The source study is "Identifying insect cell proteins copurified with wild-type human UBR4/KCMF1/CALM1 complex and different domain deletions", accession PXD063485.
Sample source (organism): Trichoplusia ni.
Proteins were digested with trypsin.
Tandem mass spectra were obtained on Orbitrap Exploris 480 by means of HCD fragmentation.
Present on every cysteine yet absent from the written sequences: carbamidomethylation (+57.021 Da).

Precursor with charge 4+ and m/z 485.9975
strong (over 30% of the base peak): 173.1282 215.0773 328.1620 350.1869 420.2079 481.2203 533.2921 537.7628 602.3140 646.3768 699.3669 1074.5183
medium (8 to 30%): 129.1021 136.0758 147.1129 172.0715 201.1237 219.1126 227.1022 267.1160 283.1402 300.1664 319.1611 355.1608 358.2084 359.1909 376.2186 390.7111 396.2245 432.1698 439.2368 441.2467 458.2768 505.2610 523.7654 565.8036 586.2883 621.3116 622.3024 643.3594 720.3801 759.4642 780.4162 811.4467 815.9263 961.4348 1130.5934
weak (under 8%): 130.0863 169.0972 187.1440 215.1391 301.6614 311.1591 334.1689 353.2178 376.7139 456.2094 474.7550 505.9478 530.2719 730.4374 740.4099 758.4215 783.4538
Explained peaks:
  147.11 y(1)
  376.22 y(3)
  505.26 y(4)
  602.31 y(5)
  301.66 y(5)^2
  699.37 y(6)
  350.19 y(6)^2
  432.17 b(3)
  961.43 b(7)
  481.22 b(7)^2
  1074.52 b(8)
  537.76 b(8)^2
  586.29 b(9)^2
  129.10 y(1)-H2O
  130.09 y(1)-NH3
  358.21 y(3)-H2O
  359.19 y(3)-NH3
  267.12 a(2)
  169.10 PA internal
  227.10 PE internal
  355.16 PEQ internal
  456.21 PEQT internal
  530.27 PRFE internal
  643.36 PRFEL internal
  740.41 PRFELP internal
  136.08 imm(Y)
Candidate peptides: {"YMHPRFELPAPPEQTK": "99%"}
Mass error: -0.3 ppm
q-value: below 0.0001
Protein: Cleavage and polyadenylation specificity factor subunit 4 (LOC113497864, A0A7E5VYL7)
Observed mass: 1939.961 Da
Stretches of unproven order: Y1-H3, P4-E7, Q14-T15